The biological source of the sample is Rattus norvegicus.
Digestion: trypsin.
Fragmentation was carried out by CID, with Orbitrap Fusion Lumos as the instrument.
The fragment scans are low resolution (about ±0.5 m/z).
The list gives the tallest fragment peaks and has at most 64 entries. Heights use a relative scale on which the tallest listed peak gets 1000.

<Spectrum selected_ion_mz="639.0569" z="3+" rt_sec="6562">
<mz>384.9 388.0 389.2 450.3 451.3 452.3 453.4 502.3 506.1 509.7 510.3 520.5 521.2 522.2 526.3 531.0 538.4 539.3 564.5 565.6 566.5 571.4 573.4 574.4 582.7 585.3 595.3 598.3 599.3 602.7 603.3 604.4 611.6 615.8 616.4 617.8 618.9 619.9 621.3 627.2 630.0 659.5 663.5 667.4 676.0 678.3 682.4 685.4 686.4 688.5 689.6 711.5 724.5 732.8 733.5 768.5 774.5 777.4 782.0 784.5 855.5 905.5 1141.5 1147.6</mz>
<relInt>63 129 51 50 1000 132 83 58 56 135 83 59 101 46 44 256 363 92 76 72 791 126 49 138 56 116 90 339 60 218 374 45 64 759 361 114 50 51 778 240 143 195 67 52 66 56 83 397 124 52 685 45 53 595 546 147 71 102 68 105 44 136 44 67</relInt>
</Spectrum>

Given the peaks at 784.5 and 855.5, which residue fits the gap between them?
They sit 71.0 apart, and that matches alanine (A) (residue mass 71.0).

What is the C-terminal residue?
K = lysine.

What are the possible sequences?
[TMTpro]-TLNSINIAVFSK[TMTpro]
Chance of being right: 99%
Runners-up: none found

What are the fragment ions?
{"451.3": "y1", "452.3": "y1 13C", "531.0": "b7 2+", "538.4": "y2", "539.3": "y2 13C", "566.5": "b8 2+", "598.3": "y8 2+", "615.8": "b9 2+", "667.4": "y3-H2O", "685.4": "y3", "686.4": "y3 13C", "689.6": "b10 2+", "732.8": "b11 2+", "784.5": "y4", "855.5": "y5"}

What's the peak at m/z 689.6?
What appears at m/z 689.6 is b10 2+, namely the first 10 residues (TLNSINIAVF), charge 2+.

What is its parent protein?
Afamin (Afm, P36953), residues 234 to 245.

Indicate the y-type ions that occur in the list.
y1, y2, y3, y4, y5 and y8.

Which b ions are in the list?
b7, b8, b9, b10 and b11.